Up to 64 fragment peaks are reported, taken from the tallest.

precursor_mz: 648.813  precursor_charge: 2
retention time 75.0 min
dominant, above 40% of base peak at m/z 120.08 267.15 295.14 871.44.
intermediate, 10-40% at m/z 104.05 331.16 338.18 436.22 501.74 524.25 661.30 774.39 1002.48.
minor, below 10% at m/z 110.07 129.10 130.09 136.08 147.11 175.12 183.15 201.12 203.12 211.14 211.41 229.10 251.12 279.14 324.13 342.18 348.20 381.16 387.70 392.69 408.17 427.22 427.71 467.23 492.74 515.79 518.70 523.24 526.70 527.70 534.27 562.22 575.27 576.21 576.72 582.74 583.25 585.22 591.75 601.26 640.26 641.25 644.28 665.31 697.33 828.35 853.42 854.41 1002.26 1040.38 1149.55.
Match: FFMPIHGEYR (prob. 99%)
Mods: none | Molecular formula: C62H85N15O14S | Matched intensity: 89% | Bonds covered: 9 of 9 | Source protein: Ribonuclease J (rnj, A0ABM5LVU7) | Location: 385-394 | Species: Bacillus atrophaeus | Order taken from the database: none
Fragment assignments:
175.12	y1
338.18	y2
467.23	y3
524.25	y4
661.30	y5
331.16	y5++
774.39	y6
387.70	y6++
871.44	y7
436.22	y7++
1002.48	y8
501.74	y8++
1149.55	y9
575.27	y9++
295.14	b2
523.24	b4
644.28	y5-NH3
854.41	y7-NH3
427.22	y7-H2O++
427.71	y7-NH3++
492.74	y8-H2O++
408.17	b3-H2O
267.15	a2
183.15	int PI-CO
211.14	int PI
229.10	int MP
324.13	int HGE
342.18	int MPI
348.20	int PIH
534.27	int PIHGE
697.33	int PIHGEY
104.05	imm. M
110.07	imm. H
120.08	imm. F
136.08	imm. Y

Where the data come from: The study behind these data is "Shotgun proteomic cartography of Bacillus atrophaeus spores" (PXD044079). Species sampled: Bacillus atrophaeus ATCC 9372. Recorded for this sample: strain: ATCC 9372; material: spores; extract: SDS-PAGE single band, trypsin digest. Peptides were generated by digestion with trypsin. The mass spectrometer was Q Exactive HF.